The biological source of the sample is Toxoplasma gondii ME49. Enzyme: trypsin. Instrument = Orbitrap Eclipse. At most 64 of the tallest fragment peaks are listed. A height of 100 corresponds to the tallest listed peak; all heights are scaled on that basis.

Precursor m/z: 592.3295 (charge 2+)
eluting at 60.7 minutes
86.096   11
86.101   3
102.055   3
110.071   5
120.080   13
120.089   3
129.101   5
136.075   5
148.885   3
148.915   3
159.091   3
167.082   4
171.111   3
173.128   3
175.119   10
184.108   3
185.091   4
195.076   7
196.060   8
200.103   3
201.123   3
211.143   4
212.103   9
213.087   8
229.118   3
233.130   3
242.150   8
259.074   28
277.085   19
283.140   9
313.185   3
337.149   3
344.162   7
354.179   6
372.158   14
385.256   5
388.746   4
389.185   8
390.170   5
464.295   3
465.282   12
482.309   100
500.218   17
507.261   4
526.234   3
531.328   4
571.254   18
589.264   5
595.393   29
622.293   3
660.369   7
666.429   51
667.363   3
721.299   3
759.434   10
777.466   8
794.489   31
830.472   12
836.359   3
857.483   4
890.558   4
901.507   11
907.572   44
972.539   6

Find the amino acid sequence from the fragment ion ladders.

Precursor (2+) at m/z 592.3295: neutral mass 1182.644 Da.

y ladder, starting at 19.018 for water plus a proton, read from the C-terminus:
y1 175.119: +156.101 = R
y3 385.256: +210.137 = a mass that would fit L/I + P
y4 482.309: +97.053 = P
y5 595.393: +113.084 = L/I
y6 666.429: +71.036 = A
y7 794.489: +128.060 = Q
y8 907.572: +113.083 = L/I
Mass difference, last y ion to MH+: 276.08 = a mass that would fit E + M(+15.99)

b-ion ladder, read starting at the N-terminus, from a single proton (1.007):
b2 277.085: +276.078 = a mass that would fit E + M(+15.99)
b3 390.170: +113.085 = L/I
b5 589.264: +199.094 = a mass that would fit A + Q

So far the sequence reads {276.078}LQALP{210.137}R, with masses in place of the unread parts. Mass does not tell L from I, so L stands for either.

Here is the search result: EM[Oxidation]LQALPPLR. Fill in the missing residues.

The gap of 276.078 is EM[Oxidation], calculated 276.078.
The gap of 210.137 is PL, calculated 210.137.
The whole peptide comes to 1182.643 Da, against 1182.644 measured.

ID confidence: high
Matched peaks:
86.096 → imm L/I
102.055 → a1
175.119 → y1
200.103 → internal QA
211.143 → internal LP
213.087 → b2-CH4SO
242.150 → internal LQ
259.074 → b2-H2O
277.085 → b2
313.185 → internal LQA
372.158 → b3-H2O
385.256 → y3
389.185 → internal M[Oxidation]LQ
390.170 → b3
464.295 → y4-H2O
465.282 → y4-NH3
482.309 → y4
500.218 → b4-H2O
571.254 → b5-H2O
589.264 → b5
595.393 → y5
666.429 → y6
777.466 → y7-NH3
794.489 → y7
907.572 → y8